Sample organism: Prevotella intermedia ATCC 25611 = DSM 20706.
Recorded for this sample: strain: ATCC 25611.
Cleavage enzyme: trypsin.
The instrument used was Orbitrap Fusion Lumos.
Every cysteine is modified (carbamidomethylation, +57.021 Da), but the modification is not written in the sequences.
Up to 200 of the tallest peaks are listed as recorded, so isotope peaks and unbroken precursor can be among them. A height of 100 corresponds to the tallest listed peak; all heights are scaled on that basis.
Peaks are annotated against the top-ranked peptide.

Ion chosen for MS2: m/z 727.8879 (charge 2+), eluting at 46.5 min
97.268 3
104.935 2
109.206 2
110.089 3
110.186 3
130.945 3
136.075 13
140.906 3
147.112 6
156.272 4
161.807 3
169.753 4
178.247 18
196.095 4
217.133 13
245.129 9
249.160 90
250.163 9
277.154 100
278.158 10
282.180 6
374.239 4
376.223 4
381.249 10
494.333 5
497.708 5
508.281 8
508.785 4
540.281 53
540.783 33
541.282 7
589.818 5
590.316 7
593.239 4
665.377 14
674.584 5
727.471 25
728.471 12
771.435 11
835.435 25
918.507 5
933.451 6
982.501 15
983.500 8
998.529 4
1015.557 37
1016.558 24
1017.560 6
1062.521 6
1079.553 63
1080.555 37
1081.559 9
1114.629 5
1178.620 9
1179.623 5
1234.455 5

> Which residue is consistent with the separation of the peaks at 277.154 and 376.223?
The step is 99.069; valine (V) has residue mass 99.068 and matches it.

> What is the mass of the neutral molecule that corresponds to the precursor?
That works out to 1453.761 Da: (m/z − 1.00728) × 2.

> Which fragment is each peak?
{"147.112": "y1", "374.239": "y3", "835.435": "y7", "982.501": "y8", "1079.553": "y9", "540.281": "y9²⁺", "1178.620": "y10", "589.818": "y10²⁺", "277.154": "b2", "376.223": "b3", "771.435": "y7-CH4SO", "918.507": "y8-CH4SO", "1015.557": "y9-CH4SO", "1062.521": "y9-NH3", "508.281": "y9-CH4SO²⁺", "1114.629": "y10-CH4SO", "249.160": "a2", "217.133": "int(PF-CO)", "245.129": "int(PF)", "593.239": "int(PFSM(ox)N)", "136.075": "imm(Y)", "250.163": "a2+i", "278.158": "b2+i", "508.785": "y9-CH4SO²⁺+i", "540.783": "y9²⁺+i", "541.282": "y9²⁺+2i", "983.500": "y8+i", "1016.558": "y9-CH4SO+i", "1017.560": "y9-CH4SO+2i", "1080.555": "y9+i", "1081.559": "y9+2i", "1179.623": "y10+i"}

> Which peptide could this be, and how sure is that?
YIVPFSM(ox)NLNLK
Estimated confidence: very strong, 99%